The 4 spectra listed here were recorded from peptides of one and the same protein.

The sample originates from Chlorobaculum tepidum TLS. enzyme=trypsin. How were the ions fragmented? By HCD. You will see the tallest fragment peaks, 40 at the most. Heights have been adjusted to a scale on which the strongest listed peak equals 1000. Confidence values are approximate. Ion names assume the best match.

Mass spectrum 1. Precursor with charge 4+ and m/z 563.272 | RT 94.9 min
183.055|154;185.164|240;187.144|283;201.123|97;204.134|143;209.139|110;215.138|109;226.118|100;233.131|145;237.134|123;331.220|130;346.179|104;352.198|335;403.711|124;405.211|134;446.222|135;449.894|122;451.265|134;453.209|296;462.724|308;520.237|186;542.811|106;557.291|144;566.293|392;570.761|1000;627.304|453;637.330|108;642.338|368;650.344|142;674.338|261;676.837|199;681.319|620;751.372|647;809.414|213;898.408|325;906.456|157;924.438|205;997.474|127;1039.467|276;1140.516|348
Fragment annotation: 453.209 y3, 566.293 y4, 681.319 y5, 809.414 y6, 405.211 y6++, 924.438 y7, 462.724 y7++, 1039.467 y8, 520.237 y8++, 1140.516 y9, 570.761 y9++, 627.304 y10++, 676.837 y11++, 215.138 b2, 352.198 b3, 451.265 b4, 637.330 b6, 751.372 b8, 898.408 b9, 997.474 b10, 187.144 a2, 209.139 int HV-CO, 237.134 int HV
First choice: TLHVGEGGM(ox)VITDDKDIYDR
Match probability: 99%
Other contenders: nothing close

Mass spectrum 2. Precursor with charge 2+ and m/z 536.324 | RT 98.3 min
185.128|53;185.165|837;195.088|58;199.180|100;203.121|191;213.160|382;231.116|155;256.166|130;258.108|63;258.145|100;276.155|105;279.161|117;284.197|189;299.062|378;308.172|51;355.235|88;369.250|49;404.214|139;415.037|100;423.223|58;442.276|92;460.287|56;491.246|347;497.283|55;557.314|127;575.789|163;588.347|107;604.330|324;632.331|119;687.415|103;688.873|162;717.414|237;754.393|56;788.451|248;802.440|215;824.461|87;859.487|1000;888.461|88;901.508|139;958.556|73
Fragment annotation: 276.155 y2, 404.214 y4, 491.246 y5, 604.330 y6, 717.414 y7, 788.451 y8, 859.487 y9, 958.556 y10, 213.160 b2, 284.197 b3, 355.235 b4, 258.145 y2-H2O, 185.165 a2, 185.128 int AI, 256.166 int AAI, 258.108 int GAE, 369.250 int AAII
First choice: LVAAIISGAEK
Match probability: 99%
Other contenders: nothing close
Looks chimeric with: GIVDVQTIAR/2 at m/z 536.31, with 460.287 y4, 588.347 y5, 687.415 y6, 802.440 y7, 901.508 y8

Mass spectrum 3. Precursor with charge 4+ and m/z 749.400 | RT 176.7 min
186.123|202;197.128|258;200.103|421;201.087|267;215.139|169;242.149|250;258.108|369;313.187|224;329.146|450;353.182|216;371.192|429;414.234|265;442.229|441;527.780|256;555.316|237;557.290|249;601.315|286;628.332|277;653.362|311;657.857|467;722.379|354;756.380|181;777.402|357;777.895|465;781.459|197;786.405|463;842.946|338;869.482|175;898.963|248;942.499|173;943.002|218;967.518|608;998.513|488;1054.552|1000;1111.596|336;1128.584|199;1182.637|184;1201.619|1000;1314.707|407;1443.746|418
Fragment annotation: 653.362 y5, 781.459 y6, 967.518 y8, 1054.552 y9, 527.780 y9++, 1201.619 y10, 601.315 y10++, 1314.707 y11, 657.857 y11++, 1443.746 y12, 722.379 y12++, 786.405 y13++, 842.946 y14++, 942.499 y16++, 200.103 b3, 329.146 b4, 442.229 b5, 555.316 b6, 998.513 b10, 1111.596 b11, 1182.637 b12, 777.402 y13-H2O++, 777.895 y13-NH3++, 414.234 a5, 186.123 int GK, 197.128 int TL-H2O, 201.087 int AE, 215.139 int TL, 242.149 int QI, 258.108 int QE, 313.187 int LAQ, 353.182 int IQE-H2O, 371.192 int IQE, 943.002 y16++ isotope
First choice: AGAELIGKEELAQIQELFSGEKTTLYR
Match probability: 99%
Other contenders: nothing close

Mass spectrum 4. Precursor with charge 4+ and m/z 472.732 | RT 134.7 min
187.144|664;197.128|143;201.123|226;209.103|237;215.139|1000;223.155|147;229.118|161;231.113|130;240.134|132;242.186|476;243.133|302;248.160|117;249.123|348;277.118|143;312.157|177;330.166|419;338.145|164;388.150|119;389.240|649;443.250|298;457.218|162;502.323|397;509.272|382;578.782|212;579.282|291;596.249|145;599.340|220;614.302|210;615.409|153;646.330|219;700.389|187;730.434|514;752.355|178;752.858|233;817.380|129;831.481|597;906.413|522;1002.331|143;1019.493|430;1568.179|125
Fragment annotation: 248.160 y2, 509.272 y5, 646.330 y6, 906.413 y8, 1019.493 y9, 578.782 y10++, 614.302 y11++, 752.355 y13++, 579.282 y10++ isotope, 752.858 y13++ isotope
First choice: AALEFEAHLMEHGFGTK
Match probability: 99%
Other contenders: nothing close
Looks chimeric with: ITDILKEL/2 at m/z 472.79, with 215.139 b2, 330.166 b3, 389.240 y3, 443.250 b4, 502.323 y4, 615.409 y5, 730.434 y6, 831.481 y7

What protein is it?
DegT/DnrJ/EryC1/StrS family protein (CT1151, Q8KDA3).

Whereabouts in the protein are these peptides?
AGAELIGKEELAQIQELFSGEKTTLYR (2-28), TLHVGEGGMVITDDKDIYDR (183-202), AALEFEAHLMEHGFGTK (297-313), LVAAIISGAEK (373-383).

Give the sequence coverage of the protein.
75 of 385 residues (19%).